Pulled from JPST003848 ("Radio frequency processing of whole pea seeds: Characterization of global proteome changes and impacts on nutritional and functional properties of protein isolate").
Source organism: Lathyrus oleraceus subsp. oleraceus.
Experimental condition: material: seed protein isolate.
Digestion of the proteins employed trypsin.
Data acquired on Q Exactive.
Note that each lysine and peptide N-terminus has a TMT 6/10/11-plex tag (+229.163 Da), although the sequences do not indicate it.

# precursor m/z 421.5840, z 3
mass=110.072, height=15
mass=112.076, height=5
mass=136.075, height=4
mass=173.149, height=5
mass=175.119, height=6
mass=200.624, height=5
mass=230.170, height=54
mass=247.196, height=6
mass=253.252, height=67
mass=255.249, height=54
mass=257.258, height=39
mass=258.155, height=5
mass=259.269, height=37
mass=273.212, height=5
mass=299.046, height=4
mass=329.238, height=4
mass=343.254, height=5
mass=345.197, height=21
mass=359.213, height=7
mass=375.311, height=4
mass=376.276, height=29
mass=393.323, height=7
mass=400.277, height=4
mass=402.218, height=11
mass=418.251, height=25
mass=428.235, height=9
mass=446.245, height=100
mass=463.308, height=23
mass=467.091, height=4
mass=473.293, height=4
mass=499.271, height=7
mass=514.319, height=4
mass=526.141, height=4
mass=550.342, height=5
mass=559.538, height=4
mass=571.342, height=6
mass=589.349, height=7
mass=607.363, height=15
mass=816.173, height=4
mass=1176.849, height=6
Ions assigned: 376.276 (y(1) +K), 463.308 (y(2) +S), 550.342 (y(3) +S), 607.363 (y(4) +G), 345.197 (b(1) +D), 446.245 (b(2) +T), 589.349 (y(4)-H2O), 428.235 (b(2)-H2O), 418.251 (a(2)), 230.170 (tag ion)
Candidates:
  DTPLGSSK, 0.99
Modifications: only the fixed ones
Chemical formula: C49[13C]8H97N11[15N]2O18
Theoretical neutral mass: 1261.7284 Da
Mass error: +1.4 ppm
Explained intensity: 46%
Cleavages seen: 6 of 7
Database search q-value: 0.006
From protein: Pectin acetylesterase (KIW84_043262, A0A9D4XHF5)
Position in protein: 85-92
Protein's organism: Pisum sativum
Stretches of unproven order: P3-L4